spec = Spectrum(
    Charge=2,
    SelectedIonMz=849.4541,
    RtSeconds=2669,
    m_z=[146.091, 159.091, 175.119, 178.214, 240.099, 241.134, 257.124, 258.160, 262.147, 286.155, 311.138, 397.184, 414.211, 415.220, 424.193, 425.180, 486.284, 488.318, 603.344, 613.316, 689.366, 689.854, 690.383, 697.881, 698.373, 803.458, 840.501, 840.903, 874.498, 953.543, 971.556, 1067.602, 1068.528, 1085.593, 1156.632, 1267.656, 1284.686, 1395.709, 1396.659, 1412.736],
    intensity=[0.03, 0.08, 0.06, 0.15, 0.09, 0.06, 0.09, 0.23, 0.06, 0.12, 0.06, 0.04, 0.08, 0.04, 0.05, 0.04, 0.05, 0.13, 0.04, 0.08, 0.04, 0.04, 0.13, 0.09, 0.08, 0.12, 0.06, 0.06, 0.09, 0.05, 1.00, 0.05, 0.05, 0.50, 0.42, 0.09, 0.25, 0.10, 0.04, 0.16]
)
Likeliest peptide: WVQQANPALSDIISR, probability 0.99
Calculated monoisotopic mass: 1696.8897 Da | Precursor mass error: +2.3 ppm | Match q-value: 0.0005
Peak labels: y1 = 175.119, y2 = 262.147, y4 = 488.318, y5 = 603.344, y6 = 690.383, y7 = 803.458, y8 = 874.498, y9 = 971.556, y9^2+ = 486.284, y10 = 1085.593, y11 = 1156.632, y12 = 1284.686, y13 = 1412.736, b2 = 286.155, b3 = 414.211, b5 = 613.316, y9-H2O = 953.543, y10-H2O = 1067.602, y12-NH3 = 1267.656, y13-NH3 = 1395.709, y13-H2O^2+ = 697.881, y13-NH3^2+ = 698.373, b3-NH3 = 397.184, a2 = 258.160, int. QQ = 257.124, W immonium = 159.091

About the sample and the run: This sample is of Pyropia haitanensis origin. Recorded for this sample: material: thalli; treatment: desiccation to 5% relative water content. enzyme=trypsin. Note that the data were acquired on Orbitrap Fusion Lumos with HCD fragmentation.